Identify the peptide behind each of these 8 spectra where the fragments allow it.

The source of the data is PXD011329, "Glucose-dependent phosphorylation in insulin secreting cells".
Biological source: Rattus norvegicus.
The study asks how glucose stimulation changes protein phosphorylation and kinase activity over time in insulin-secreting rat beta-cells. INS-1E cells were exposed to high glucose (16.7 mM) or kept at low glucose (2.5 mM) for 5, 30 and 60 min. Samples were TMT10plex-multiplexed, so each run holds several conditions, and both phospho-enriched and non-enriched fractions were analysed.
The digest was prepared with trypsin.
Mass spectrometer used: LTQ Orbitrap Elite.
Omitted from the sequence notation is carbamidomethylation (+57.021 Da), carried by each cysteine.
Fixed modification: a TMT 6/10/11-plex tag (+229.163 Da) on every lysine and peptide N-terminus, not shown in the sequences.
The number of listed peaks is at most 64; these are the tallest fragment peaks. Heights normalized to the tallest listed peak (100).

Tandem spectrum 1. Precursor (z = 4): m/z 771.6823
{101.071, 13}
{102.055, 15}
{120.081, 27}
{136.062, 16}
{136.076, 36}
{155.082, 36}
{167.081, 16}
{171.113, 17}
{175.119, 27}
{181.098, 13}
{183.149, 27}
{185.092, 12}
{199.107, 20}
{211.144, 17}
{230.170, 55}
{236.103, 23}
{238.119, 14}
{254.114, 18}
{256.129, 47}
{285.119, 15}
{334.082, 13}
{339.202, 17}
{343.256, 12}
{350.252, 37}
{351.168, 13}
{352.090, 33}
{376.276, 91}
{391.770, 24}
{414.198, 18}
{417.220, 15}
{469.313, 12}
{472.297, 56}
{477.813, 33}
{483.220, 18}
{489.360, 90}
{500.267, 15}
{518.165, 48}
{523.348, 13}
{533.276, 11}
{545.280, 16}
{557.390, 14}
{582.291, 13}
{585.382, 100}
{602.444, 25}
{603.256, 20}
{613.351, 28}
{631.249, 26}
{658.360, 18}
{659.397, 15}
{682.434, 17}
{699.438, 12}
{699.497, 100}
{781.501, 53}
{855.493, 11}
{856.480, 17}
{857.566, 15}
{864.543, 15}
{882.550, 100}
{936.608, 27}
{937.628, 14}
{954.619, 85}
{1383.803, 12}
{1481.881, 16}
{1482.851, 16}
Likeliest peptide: IEIPVTPTSQSVPSS[Phospho]PSIPGTPILK (less likely, 30%); else IEIPVTPTS[Phospho]QSVPSSPSIPGTPILK (less likely, 25%); else IEIPVTPTSQS[Phospho]VPSSPSIPGTPILK (less likely, 15%); else IEIPVTPT[Phospho]SQSVPSSPSIPGTPILK (less likely, 10%)
Localization is not certain.
Peak identities for the leading candidate:
{101.071, 13} immonium Q
{102.055, 15} immonium E
{120.081, 27} unknown
{136.062, 16} unknown
{136.076, 36} unknown
{155.082, 36} internal PG
{167.081, 16} internal PS-H2O
{171.113, 17} internal TP-CO
{175.119, 27} unknown
{181.098, 13} internal TP-H2O
{183.149, 27} internal IP-CO
{185.092, 12} internal PS
{199.107, 20} internal TP
{211.144, 17} internal IP
{230.170, 55} cleaved tag
{236.103, 23} unknown
{238.119, 14} internal PGT-H2O
{254.114, 18} unknown
{256.129, 47} internal PGT
{285.119, 15} unknown
{334.082, 13} internal PSS[Phospho]-H2O
{339.202, 17} unknown
{343.256, 12} b1
{350.252, 37} y4²⁺
{351.168, 13} unknown
{352.090, 33} internal PSS[Phospho]
{376.276, 91} y1
{391.770, 24} y5-H2O²⁺
{414.198, 18} internal PTSQ
{417.220, 15} unknown
{469.313, 12} unknown
{472.297, 56} b2
{477.813, 33} y7²⁺
{483.220, 18} unknown
{489.360, 90} y2
{500.267, 15} unknown
{518.165, 48} unknown
{523.348, 13} unknown
{533.276, 11} unknown
{545.280, 16} unknown
{557.390, 14} a3
{582.291, 13} unknown
{585.382, 100} b3
{602.444, 25} y3
{603.256, 20} unknown
{613.351, 28} unknown
{631.249, 26} unknown
{658.360, 18} unknown
{659.397, 15} unknown
{682.434, 17} b4
{699.438, 12} unknown
{699.497, 100} y4
{781.501, 53} b5
{855.493, 11} unknown
{856.480, 17} unknown
{857.566, 15} y6
{864.543, 15} b6-H2O
{882.550, 100} b6
{936.608, 27} y7-H2O
{937.628, 14} unknown
{954.619, 85} y7
{1383.803, 12} unknown
{1481.881, 16} unknown
{1482.851, 16} unknown

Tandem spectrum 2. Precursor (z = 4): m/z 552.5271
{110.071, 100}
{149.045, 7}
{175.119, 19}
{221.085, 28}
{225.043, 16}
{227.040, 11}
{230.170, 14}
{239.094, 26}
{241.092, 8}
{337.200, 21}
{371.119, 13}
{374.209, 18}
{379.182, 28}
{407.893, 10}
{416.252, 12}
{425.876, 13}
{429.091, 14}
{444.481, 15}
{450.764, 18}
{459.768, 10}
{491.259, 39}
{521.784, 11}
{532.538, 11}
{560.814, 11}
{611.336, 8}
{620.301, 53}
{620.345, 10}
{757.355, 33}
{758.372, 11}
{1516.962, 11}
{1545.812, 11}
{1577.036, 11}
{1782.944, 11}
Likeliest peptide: KEDS[Phospho]HTTLHETTNR (about even, 45%); else KEDSHTT[Phospho]LHETTNR (less likely, 25%); else KEDSHT[Phospho]TLHETTNR (less likely, 25%)
Localization is not certain.
Taxon: Rattus norvegicus
Peak identities for the leading candidate:
{110.071, 100} immonium H
{149.045, 7} unknown
{175.119, 19} y1
{221.085, 28} unknown
{225.043, 16} unknown
{227.040, 11} unknown
{230.170, 14} cleaved tag
{239.094, 26} unknown
{241.092, 8} unknown
{337.200, 21} unknown
{371.119, 13} unknown
{374.209, 18} unknown
{379.182, 28} y6²⁺
{407.893, 10} unknown
{416.252, 12} b3²⁺
{425.876, 13} unknown
{429.091, 14} unknown
{444.481, 15} unknown
{450.764, 18} b4-H3PO4²⁺
{459.768, 10} unknown
{491.259, 39} y4
{521.784, 11} unknown
{532.538, 11} unknown
{560.814, 11} unknown
{611.336, 8} unknown
{620.301, 53} y5
{620.345, 10} b7-H3PO4²⁺
{757.355, 33} y6
{758.372, 11} unknown
{1516.962, 11} unknown
{1545.812, 11} unknown
{1577.036, 11} unknown
{1782.944, 11} unknown

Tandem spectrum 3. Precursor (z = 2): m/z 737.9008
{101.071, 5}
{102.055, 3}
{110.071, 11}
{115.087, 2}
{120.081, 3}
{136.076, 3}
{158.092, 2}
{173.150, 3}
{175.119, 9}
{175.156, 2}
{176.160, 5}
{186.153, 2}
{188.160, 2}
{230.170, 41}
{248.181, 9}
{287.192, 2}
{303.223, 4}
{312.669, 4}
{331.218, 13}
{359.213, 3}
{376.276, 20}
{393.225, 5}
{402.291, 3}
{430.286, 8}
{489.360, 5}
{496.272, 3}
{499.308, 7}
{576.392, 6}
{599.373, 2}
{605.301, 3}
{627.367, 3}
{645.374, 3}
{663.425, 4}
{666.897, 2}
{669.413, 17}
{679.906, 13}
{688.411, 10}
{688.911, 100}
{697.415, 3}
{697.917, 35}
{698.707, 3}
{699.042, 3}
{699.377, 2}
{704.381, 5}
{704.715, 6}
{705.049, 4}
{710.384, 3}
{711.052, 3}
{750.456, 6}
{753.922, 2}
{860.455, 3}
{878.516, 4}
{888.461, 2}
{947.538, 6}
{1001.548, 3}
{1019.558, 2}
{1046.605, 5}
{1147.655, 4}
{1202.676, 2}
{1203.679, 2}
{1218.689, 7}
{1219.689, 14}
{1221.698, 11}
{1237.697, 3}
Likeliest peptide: TVS[Phospho]QSSSLK (almost certain, 99%)
Elemental formula: C54[13C]8H110N13[15N]2O23P | Matched intensity: 51% | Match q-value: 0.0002 | Taxon: Rattus norvegicus
Peak identities:
{101.071, 5} immonium Q
{102.055, 3} unknown
{110.071, 11} unknown
{115.087, 2} unknown
{120.081, 3} unknown
{136.076, 3} unknown
{158.092, 2} unknown
{173.150, 3} unknown
{175.119, 9} unknown
{175.156, 2} unknown
{176.160, 5} unknown
{186.153, 2} unknown
{188.160, 2} unknown
{230.170, 41} cleaved tag
{248.181, 9} unknown
{287.192, 2} unknown
{303.223, 4} a1
{312.669, 4} unknown
{331.218, 13} b1
{359.213, 3} unknown
{376.276, 20} y1
{393.225, 5} unknown
{402.291, 3} a2
{430.286, 8} b2
{489.360, 5} y2
{496.272, 3} unknown
{499.308, 7} b3-H3PO4
{576.392, 6} y3
{599.373, 2} unknown
{605.301, 3} unknown
{627.367, 3} b4-H3PO4
{645.374, 3} unknown
{663.425, 4} y4
{666.897, 2} unknown
{669.413, 17} unknown
{679.906, 13} unknown
{688.411, 10} unknown
{688.911, 100} precursor-H3PO4²⁺
{697.415, 3} unknown
{697.917, 35} unknown
{698.707, 3} unknown
{699.042, 3} unknown
{699.377, 2} unknown
{704.381, 5} unknown
{704.715, 6} unknown
{705.049, 4} unknown
{710.384, 3} unknown
{711.052, 3} unknown
{750.456, 6} y5
{753.922, 2} unknown
{860.455, 3} unknown
{878.516, 4} y6
{888.461, 2} b7-H3PO4
{947.538, 6} y7-H3PO4
{1001.548, 3} b8-H3PO4
{1019.558, 2} unknown
{1046.605, 5} y8-H3PO4
{1147.655, 4} unknown
{1202.676, 2} unknown
{1203.679, 2} unknown
{1218.689, 7} unknown
{1219.689, 14} unknown
{1221.698, 11} unknown
{1237.697, 3} unknown

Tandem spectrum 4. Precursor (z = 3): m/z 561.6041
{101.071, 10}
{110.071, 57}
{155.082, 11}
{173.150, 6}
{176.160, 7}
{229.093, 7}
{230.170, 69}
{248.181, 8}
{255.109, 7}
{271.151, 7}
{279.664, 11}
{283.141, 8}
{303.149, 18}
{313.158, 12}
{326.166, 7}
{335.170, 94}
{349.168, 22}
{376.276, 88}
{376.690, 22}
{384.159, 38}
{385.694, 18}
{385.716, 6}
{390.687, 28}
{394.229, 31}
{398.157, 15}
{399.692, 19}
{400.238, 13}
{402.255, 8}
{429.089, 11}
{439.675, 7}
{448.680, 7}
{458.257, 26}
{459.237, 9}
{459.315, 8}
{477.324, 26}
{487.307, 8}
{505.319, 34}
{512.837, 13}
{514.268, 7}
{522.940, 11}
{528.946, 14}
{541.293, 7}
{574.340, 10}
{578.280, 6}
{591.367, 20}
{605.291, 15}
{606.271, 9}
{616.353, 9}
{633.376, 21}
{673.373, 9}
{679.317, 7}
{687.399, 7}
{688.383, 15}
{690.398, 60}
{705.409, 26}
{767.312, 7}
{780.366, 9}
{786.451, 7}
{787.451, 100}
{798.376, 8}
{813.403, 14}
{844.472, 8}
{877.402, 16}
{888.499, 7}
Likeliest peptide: T[Phospho]SCHTPGQEK (about even, 60%); else TS[Phospho]CHTPGQEK (about even, 40%)
Localization is not certain.
Peak identities for the leading candidate:
{101.071, 10} immonium Q
{110.071, 57} immonium H
{155.082, 11} internal PG
{173.150, 6} unknown
{176.160, 7} unknown
{229.093, 7} unknown
{230.170, 69} cleaved tag
{248.181, 8} unknown
{255.109, 7} unknown
{271.151, 7} unknown
{279.664, 11} unknown
{283.141, 8} internal PGQ
{303.149, 18} unknown
{313.158, 12} unknown
{326.166, 7} unknown
{335.170, 94} unknown
{349.168, 22} b4-H3PO4²⁺
{376.276, 88} y1
{376.690, 22} unknown
{384.159, 38} unknown
{385.694, 18} unknown
{385.716, 6} y5-NH3²⁺
{390.687, 28} unknown
{394.229, 31} y5²⁺
{398.157, 15} b4²⁺
{399.692, 19} b5-H3PO4²⁺
{400.238, 13} b2-H3PO4
{402.255, 8} unknown
{429.089, 11} unknown
{439.675, 7} b5-H2O²⁺
{448.680, 7} b5²⁺
{458.257, 26} unknown
{459.237, 9} unknown
{459.315, 8} unknown
{477.324, 26} unknown
{487.307, 8} y2-H2O
{505.319, 34} y2
{512.837, 13} unknown
{514.268, 7} unknown
{522.940, 11} unknown
{528.946, 14} precursor-H3PO4³⁺
{541.293, 7} unknown
{574.340, 10} unknown
{578.280, 6} unknown
{591.367, 20} unknown
{605.291, 15} unknown
{606.271, 9} unknown
{616.353, 9} y3-NH3
{633.376, 21} y3
{673.373, 9} y4-NH3
{679.317, 7} unknown
{687.399, 7} unknown
{688.383, 15} unknown
{690.398, 60} y4
{705.409, 26} unknown
{767.312, 7} unknown
{780.366, 9} unknown
{786.451, 7} unknown
{787.451, 100} y5
{798.376, 8} b5-H3PO4
{813.403, 14} unknown
{844.472, 8} unknown
{877.402, 16} unknown
{888.499, 7} y6

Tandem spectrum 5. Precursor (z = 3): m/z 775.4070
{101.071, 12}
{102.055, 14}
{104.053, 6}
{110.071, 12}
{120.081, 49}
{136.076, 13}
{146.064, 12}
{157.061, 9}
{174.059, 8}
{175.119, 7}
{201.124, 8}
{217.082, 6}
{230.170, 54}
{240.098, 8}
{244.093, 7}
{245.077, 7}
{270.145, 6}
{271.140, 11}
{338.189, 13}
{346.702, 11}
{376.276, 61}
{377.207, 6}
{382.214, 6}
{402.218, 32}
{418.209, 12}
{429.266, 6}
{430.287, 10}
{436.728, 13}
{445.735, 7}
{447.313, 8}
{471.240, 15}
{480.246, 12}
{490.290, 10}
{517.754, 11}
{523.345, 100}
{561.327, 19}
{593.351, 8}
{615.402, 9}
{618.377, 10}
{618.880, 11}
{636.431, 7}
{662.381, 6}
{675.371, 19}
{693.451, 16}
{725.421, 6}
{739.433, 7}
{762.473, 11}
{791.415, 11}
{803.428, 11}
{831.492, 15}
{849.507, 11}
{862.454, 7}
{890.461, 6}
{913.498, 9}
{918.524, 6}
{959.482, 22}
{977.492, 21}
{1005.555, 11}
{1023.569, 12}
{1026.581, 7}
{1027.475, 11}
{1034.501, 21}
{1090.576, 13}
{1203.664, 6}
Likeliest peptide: M[Oxidation]LANQSSLLSSSS[Phospho]GIFK (more likely than not, 80%); else M[Oxidation]LANQSSLLSSS[Phospho]SGIFK (less likely, 15%)
Localization is not certain.
Taxon: Rattus norvegicus
Peak identities for the leading candidate:
{101.071, 12} immonium Q
{102.055, 14} unknown
{104.053, 6} immonium M
{110.071, 12} unknown
{120.081, 49} immonium F
{136.076, 13} unknown
{146.064, 12} unknown
{157.061, 9} unknown
{174.059, 8} unknown
{175.119, 7} unknown
{201.124, 8} internal SL
{217.082, 6} unknown
{230.170, 54} cleaved tag
{240.098, 8} unknown
{244.093, 7} unknown
{245.077, 7} unknown
{270.145, 6} unknown
{271.140, 11} unknown
{338.189, 13} unknown
{346.702, 11} unknown
{376.276, 61} y1
{377.207, 6} b1
{382.214, 6} unknown
{402.218, 32} unknown
{418.209, 12} unknown
{429.266, 6} unknown
{430.287, 10} unknown
{436.728, 13} unknown
{445.735, 7} unknown
{447.313, 8} unknown
{471.240, 15} unknown
{480.246, 12} unknown
{490.290, 10} b2
{517.754, 11} unknown
{523.345, 100} y2
{561.327, 19} b3
{593.351, 8} unknown
{615.402, 9} unknown
{618.377, 10} unknown
{618.880, 11} unknown
{636.431, 7} y3
{662.381, 6} unknown
{675.371, 19} b4
{693.451, 16} y4
{725.421, 6} unknown
{739.433, 7} b5-CH4SO
{762.473, 11} y5-H3PO4
{791.415, 11} unknown
{803.428, 11} b5
{831.492, 15} unknown
{849.507, 11} y6-H3PO4
{862.454, 7} unknown
{890.461, 6} b6
{913.498, 9} b7-CH4SO
{918.524, 6} unknown
{959.482, 22} b7-H2O
{977.492, 21} b7
{1005.555, 11} unknown
{1023.569, 12} y8-H3PO4
{1026.581, 7} b8-CH4SO
{1027.475, 11} unknown
{1034.501, 21} unknown
{1090.576, 13} b8
{1203.664, 6} b9

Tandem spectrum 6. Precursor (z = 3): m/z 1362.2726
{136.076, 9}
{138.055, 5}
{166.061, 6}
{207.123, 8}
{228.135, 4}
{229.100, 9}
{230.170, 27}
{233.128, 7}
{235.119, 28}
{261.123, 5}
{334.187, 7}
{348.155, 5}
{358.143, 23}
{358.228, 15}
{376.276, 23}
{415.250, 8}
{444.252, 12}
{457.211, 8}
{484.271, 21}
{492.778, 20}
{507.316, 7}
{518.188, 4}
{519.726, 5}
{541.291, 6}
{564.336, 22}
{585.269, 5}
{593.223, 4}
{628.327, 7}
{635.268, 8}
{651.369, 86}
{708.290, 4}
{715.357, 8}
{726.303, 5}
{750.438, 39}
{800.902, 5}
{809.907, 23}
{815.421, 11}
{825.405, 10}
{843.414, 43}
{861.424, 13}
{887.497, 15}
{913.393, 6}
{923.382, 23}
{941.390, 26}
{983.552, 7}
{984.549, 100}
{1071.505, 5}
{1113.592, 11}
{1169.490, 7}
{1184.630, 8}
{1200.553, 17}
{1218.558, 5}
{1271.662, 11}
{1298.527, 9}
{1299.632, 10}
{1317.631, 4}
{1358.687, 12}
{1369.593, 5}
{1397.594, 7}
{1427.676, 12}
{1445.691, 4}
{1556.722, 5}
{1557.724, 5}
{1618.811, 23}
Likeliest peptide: QGS[Phospho]GSSQPMEVQEGYGFGTDDPYSSAEPHVSGMK (almost certain, 98%)
Elemental formula: C165[13C]8H261N42[15N]2O64PS2 | Matched intensity: 90%
Peak identities:
{136.076, 9} immonium Y
{138.055, 5} unknown
{166.061, 6} unknown
{207.123, 8} internal PH-CO
{228.135, 4} internal VQ
{229.100, 9} internal PM
{230.170, 27} cleaved tag
{233.128, 7} internal PY-CO
{235.119, 28} internal PH
{261.123, 5} internal PY
{334.187, 7} internal PHV
{348.155, 5} internal PYS
{358.143, 23} internal PME
{358.228, 15} b1
{376.276, 23} y1
{415.250, 8} b2
{444.252, 12} y6²⁺
{457.211, 8} internal PMEV
{484.271, 21} b3-H3PO4
{492.778, 20} y7²⁺
{507.316, 7} y2
{518.188, 4} unknown
{519.726, 5} unknown
{541.291, 6} b4-H3PO4
{564.336, 22} y3
{585.269, 5} internal PMEVQ
{593.223, 4} unknown
{628.327, 7} b5-H3PO4
{635.268, 8} internal PYSSAE
{651.369, 86} y4
{708.290, 4} b5-H2O
{715.357, 8} b6-H3PO4
{726.303, 5} b5
{750.438, 39} y5
{800.902, 5} y13-H2O²⁺
{809.907, 23} y13²⁺
{815.421, 11} unknown
{825.405, 10} unknown
{843.414, 43} b7-H3PO4
{861.424, 13} unknown
{887.497, 15} y6
{913.393, 6} a7
{923.382, 23} b7-H2O
{941.390, 26} b7
{983.552, 7} unknown
{984.549, 100} y7
{1071.505, 5} b9-H3PO4
{1113.592, 11} y8
{1169.490, 7} b9
{1184.630, 8} y9
{1200.553, 17} b10-H3PO4
{1218.558, 5} unknown
{1271.662, 11} y10
{1298.527, 9} b10
{1299.632, 10} unknown
{1317.631, 4} unknown
{1358.687, 12} y11
{1369.593, 5} a11
{1397.594, 7} b11
{1427.676, 12} b12-H3PO4
{1445.691, 4} unknown
{1556.722, 5} b13-H3PO4
{1557.724, 5} b13-H3PO4 13C
{1618.811, 23} y13

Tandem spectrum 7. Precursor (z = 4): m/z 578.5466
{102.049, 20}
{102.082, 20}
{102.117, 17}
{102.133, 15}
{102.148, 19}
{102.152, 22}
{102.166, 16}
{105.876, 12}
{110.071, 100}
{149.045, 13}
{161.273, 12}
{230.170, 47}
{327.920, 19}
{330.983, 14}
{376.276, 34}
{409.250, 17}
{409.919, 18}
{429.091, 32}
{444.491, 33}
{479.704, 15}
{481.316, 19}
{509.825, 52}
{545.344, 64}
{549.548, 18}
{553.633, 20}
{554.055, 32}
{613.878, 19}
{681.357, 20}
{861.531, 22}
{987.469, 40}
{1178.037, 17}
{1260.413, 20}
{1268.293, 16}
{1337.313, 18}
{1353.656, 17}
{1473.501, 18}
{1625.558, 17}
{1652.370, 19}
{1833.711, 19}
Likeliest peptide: AGSGAS[Phospho]TEDHAGNNKK (about even, 40%); else AGS[Phospho]GASTEDHAGNNKK (less likely, 35%); else AGSGAST[Phospho]EDHAGNNKK (less likely, 15%)
Localization is not certain.
Taxon: Rattus norvegicus
Peak identities for the leading candidate:
{102.049, 20} unknown
{102.082, 20} unknown
{102.117, 17} unknown
{102.133, 15} unknown
{102.148, 19} unknown
{102.152, 22} unknown
{102.166, 16} unknown
{105.876, 12} unknown
{110.071, 100} immonium H
{149.045, 13} unknown
{161.273, 12} unknown
{230.170, 47} cleaved tag
{327.920, 19} unknown
{330.983, 14} unknown
{376.276, 34} y1
{409.250, 17} unknown
{409.919, 18} unknown
{429.091, 32} unknown
{444.491, 33} unknown
{479.704, 15} unknown
{481.316, 19} y4²⁺
{509.825, 52} y5²⁺
{545.344, 64} y6²⁺
{549.548, 18} unknown
{553.633, 20} unknown
{554.055, 32} precursor-H3PO4⁴⁺
{613.878, 19} y7²⁺
{681.357, 20} unknown
{861.531, 22} unknown
{987.469, 40} b9-H3PO4
{1178.037, 17} unknown
{1260.413, 20} unknown
{1268.293, 16} unknown
{1337.313, 18} unknown
{1353.656, 17} unknown
{1473.501, 18} unknown
{1625.558, 17} unknown
{1652.370, 19} unknown
{1833.711, 19} unknown

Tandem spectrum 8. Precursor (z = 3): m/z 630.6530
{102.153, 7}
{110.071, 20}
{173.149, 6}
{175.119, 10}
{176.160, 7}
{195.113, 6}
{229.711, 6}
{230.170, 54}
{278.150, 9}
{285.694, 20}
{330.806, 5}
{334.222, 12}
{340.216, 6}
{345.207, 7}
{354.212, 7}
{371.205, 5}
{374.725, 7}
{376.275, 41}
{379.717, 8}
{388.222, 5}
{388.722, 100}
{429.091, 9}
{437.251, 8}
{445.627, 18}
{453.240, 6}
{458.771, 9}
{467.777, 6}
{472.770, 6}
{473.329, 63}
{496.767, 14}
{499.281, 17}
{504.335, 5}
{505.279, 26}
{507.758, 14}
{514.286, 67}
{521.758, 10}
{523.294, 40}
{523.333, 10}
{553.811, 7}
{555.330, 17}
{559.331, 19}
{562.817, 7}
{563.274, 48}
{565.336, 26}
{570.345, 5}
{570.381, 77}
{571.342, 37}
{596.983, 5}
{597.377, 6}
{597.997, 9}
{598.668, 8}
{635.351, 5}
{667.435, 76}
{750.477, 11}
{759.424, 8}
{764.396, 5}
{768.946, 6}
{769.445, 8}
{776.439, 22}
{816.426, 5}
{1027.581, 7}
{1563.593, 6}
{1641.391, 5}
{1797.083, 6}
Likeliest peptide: HRPSS[Phospho]PAT[Phospho]PPPK (highly likely, 90%); else HRPS[Phospho]SPAT[Phospho]PPPK (less likely, 10%)
Localization is not certain.
Elemental formula: C72[13C]8H132N20[15N]2O26P2 | Matched intensity: 54% | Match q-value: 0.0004
Peak identities for the leading candidate:
{102.153, 7} unknown
{110.071, 20} immonium H
{173.149, 6} unknown
{175.119, 10} unknown
{176.160, 7} unknown
{195.113, 6} internal PP
{229.711, 6} unknown
{230.170, 54} cleaved tag
{278.150, 9} unknown
{285.694, 20} y3²⁺
{330.806, 5} unknown
{334.222, 12} y4²⁺
{340.216, 6} unknown
{345.207, 7} b4-H2O²⁺
{354.212, 7} b4²⁺
{371.205, 5} unknown
{374.725, 7} unknown
{376.275, 41} y1
{379.717, 8} unknown
{388.222, 5} unknown
{388.722, 100} b5-H3PO4²⁺
{429.091, 9} unknown
{437.251, 8} b6-H3PO4²⁺
{445.627, 18} unknown
{453.240, 6} unknown
{458.771, 9} unknown
{467.777, 6} unknown
{472.770, 6} b7-H3PO4²⁺
{473.329, 63} y2
{496.767, 14} unknown
{499.281, 17} unknown
{504.335, 5} unknown
{505.279, 26} unknown
{507.758, 14} unknown
{514.286, 67} unknown
{521.758, 10} b7²⁺
{523.294, 40} unknown
{523.333, 10} b2
{553.811, 7} unknown
{555.330, 17} unknown
{559.331, 19} unknown
{562.817, 7} unknown
{563.274, 48} b8-H3PO4²⁺
{565.336, 26} unknown
{570.345, 5} unknown
{570.381, 77} y3
{571.342, 37} unknown
{596.983, 5} unknown
{597.377, 6} unknown
{597.997, 9} precursor-H3PO4³⁺
{598.668, 8} unknown
{635.351, 5} unknown
{667.435, 76} y4
{750.477, 11} y5-H3PO4
{759.424, 8} unknown
{764.396, 5} unknown
{768.946, 6} unknown
{769.445, 8} unknown
{776.439, 22} b5-H3PO4
{816.426, 5} unknown
{1027.581, 7} unknown
{1563.593, 6} unknown
{1641.391, 5} unknown
{1797.083, 6} unknown